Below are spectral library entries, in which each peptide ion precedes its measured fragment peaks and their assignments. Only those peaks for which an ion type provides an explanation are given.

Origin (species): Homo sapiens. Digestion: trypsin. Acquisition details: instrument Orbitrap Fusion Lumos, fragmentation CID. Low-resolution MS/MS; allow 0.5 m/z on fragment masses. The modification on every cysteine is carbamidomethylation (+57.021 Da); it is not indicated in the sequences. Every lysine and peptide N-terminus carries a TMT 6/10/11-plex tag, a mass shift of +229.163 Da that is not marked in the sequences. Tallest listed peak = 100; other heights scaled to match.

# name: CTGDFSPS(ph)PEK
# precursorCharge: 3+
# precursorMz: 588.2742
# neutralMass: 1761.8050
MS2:
301.7 [6] y3++
376.3 [6] y1
377.4 [1] y1 M+1
384.8 [16] y5-H3PO4++
433.7 [100] y5++
477.3 [5] y6++
505.2 [2] y2
602.3 [6] y3
663.2 [3] b4
769.3 [2] y4
810.3 [3] b5
897.2 [50] b6
898.3 [7] b6 M+1
Assignment confidence: 99%

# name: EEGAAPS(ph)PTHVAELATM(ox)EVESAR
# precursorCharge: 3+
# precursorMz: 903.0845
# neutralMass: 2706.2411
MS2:
333.2 [15] y3
462.2 [22] y4
561.3 [11] y5
594.9 [64] b10-H3PO4++
616.2 [17] b4
644.2 [66] b11-H3PO4++ or b10++
679.9 [67] b12-H3PO4++
687.2 [70] b5
688.4 [25] b5 M+1
690.2 [15] y6
693.3 [18] b11++
728.8 [10] b12++
744.3 [43] b13-H3PO4++
780.1 [20] y14++
793.8 [33] b13++
801.1 [95] b14-H3PO4++
853.3 [38] b7-H3PO4
879.0 [100] y16++
885.3 [65] b15++
938.3 [45] y8
939.5 [17] y8 M+1
951.4 [14] b7
1009.4 [43] y9
1010.4 [28] y9 M+1
1024.8 [10] b18-H3PO4++
1074.4 [42] b19-H3PO4++ or b18++
1122.6 [27] y10
1123.9 [25] b19++
1188.4 [20] b20++ or b10-H3PO4
1251.5 [21] y11
1252.5 [18] y11 M+1
1322.5 [47] y12
1323.5 [44] y12 M+1
1421.6 [20] y13
1422.6 [14] y13 M+1
Assignment confidence: 95%

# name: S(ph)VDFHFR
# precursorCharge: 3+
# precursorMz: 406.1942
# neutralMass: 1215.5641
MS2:
120.2 [2] imm(F)
175.1 [3] y1
230.2 [18] y3++
303.7 [100] y4++
322.2 [19] y2
361.2 [6] y5++
379.6 [10] b4++
397.4 [30] b1
399.3 [4] b5-H3PO4++
400.2 [8] precursor-H2O+++
459.2 [11] y3
460.2 [2] y3 M+1
513.2 [39] b3-H3PO4
514.3 [3] b3-H3PO4 M+1
611.2 [18] b3
612.4 [2] b3 M+1
1042.5 [23] b6
Assignment confidence: 99%

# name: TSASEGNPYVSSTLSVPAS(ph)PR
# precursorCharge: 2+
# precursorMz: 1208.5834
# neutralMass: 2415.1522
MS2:
509.2 [75] y5-H3PO4
607.2 [41] y5
695.3 [12] y7-H3PO4
705.2 [29] b5
762.3 [16] b6
793.1 [19] y7
808.3 [10] y8-H3PO4
858.3 [10] b7-H2O
876.3 [70] b7
973.3 [9] b8
996.5 [10] y10-H3PO4
1000.1 [12] y19++
1083.6 [40] y11-H3PO4
1181.4 [40] y11
1182.2 [30] y11 M+1
1235.5 [38] b10
1236.3 [10] b10 M+1
1280.6 [16] y12
1322.5 [11] b11
1409.5 [9] b12
1442.7 [64] y14-H3PO4
1492.8 [11] b13-H2O
1556.8 [14] y15-H3PO4
1605.8 [11] b14-H2O
1613.9 [30] y16-H3PO4
1614.7 [10] y16-H3PO4 M+1
1623.7 [39] b14
1692.9 [10] b15-H2O
1710.9 [27] b15
1742.8 [10] y17-H3PO4
1791.9 [93] b16-H2O
1793.0 [23] b16-H2O M+1
1809.8 [100] b16
1810.8 [21] b16 M+1
1829.8 [12] y18-H3PO4
Assignment confidence: 99%

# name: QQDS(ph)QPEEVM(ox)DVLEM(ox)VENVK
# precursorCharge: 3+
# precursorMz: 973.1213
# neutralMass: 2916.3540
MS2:
376.2 [75] y1
377.1 [19] y1 M+1
475.4 [15] y2
589.3 [23] y3
601.4 [14] b3
718.3 [62] y4
757.9 [17] b11-H3PO4++
798.3 [48] b5-H3PO4
817.3 [21] y5
856.5 [38] b12++
896.3 [25] b5
898.5 [16] y13++
964.4 [16] y6
1093.5 [39] y7
1206.6 [18] y8
1207.7 [17] y8 M+1
1271.3 [100] b19++ or y19-H2O++
1350.4 [18] b9
1711.6 [22] b12
1712.5 [21] b12 M+1
Assignment confidence: 99%

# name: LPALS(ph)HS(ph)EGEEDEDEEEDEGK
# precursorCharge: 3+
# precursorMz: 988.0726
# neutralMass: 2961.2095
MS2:
343.3 [26] b1
376.3 [38] y1
511.3 [24] b3
544.4 [21] y3-H2O
562.3 [54] y3
563.7 [17] b8-H3PO4++
624.4 [28] b4
656.8 [56] b10-H3PO4++
677.3 [52] y4
721.2 [60] b11-H3PO4++
770.3 [19] b11++
778.8 [99] b12-H3PO4++
806.3 [48] y5
827.8 [27] b12++
843.3 [58] b13-H3PO4++
892.3 [29] b13++
900.9 [84] b14-H3PO4++
934.4 [63] y14++
935.2 [100] y6
968.8 [63] y15-H3PO4++
1030.0 [46] b16-H3PO4++
1064.5 [63] y7
1094.4 [42] b17-H3PO4++
1121.0 [35] y17-H3PO4++
1126.6 [22] b8-H3PO4
1143.6 [16] b17++
1152.0 [61] b18-H3PO4++
1179.5 [69] y8
1212.9 [21] y19-H3PO4++
1216.5 [40] b19-H3PO4++
1245.1 [22] b20-H3PO4++
1290.5 [19] y9-H2O
1308.6 [52] y9
1310.5 [18] y20++
1423.6 [44] y10
1552.6 [19] y11
1738.6 [17] y13
Assignment confidence: 99%